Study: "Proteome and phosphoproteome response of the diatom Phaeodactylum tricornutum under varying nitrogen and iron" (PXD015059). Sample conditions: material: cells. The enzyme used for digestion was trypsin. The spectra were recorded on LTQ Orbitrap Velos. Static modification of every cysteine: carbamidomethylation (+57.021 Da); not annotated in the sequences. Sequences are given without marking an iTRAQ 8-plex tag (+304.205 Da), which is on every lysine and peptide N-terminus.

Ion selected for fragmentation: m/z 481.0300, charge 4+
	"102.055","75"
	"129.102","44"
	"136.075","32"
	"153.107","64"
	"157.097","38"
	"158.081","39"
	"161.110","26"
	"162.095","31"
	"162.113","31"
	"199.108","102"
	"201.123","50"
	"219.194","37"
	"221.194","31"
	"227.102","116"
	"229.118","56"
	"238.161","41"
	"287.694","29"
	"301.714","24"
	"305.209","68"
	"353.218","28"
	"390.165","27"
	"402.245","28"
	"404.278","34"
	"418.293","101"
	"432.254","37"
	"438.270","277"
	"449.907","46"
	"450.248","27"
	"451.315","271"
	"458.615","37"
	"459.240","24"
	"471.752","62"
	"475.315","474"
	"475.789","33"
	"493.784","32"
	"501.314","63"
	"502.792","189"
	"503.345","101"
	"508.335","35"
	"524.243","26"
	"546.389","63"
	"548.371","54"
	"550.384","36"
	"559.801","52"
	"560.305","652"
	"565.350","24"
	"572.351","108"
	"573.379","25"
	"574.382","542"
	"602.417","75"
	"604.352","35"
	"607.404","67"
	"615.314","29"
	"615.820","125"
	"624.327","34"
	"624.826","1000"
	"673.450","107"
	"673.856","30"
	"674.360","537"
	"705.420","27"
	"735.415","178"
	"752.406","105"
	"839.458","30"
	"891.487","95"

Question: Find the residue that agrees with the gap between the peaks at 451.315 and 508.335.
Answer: Observed 57.020, residue mass 57.021, matched to glycine (G).

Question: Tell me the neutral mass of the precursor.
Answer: Neutral mass: 1920.091 Da; formula: (m/z − 1.00728) × 4.

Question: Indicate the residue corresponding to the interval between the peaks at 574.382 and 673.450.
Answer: Peak-to-peak difference 99.068; matches valine (V), residue mass 99.068.

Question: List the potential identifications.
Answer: LGVVEDEPNRGK
Estimated probability: 0.99
Other possibilities: none in contention

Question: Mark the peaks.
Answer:
102.055 immonium E
129.102 GV-CO internal
157.097 GV internal
199.108 EP-CO internal
201.123 VE-CO internal
227.102 EP internal
229.118 VE internal
305.209 tag ion
418.293 b1+
438.270 y5++
449.907 y9+++
451.315 y1+
475.315 b2+
493.784 y6-H2O++
502.792 y6++
508.335 y2+
546.389 a3+
560.305 y7++
574.382 b3+
615.820 y8-H2O++
624.826 y8++
673.450 b4+
674.360 y9++
752.406 y11++

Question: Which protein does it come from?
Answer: Heat shock protein 90 (PTTT1_LOCUS36965, A0A8J9SS28), residues 465 to 476.

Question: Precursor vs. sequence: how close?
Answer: +1.0 ppm, based on a calculated m/z of 481.0295.

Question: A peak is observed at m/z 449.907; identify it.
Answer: m/z 449.907 is identified as y9+++, representing the last 9 residues (VEDEPNRGK), charge 3+.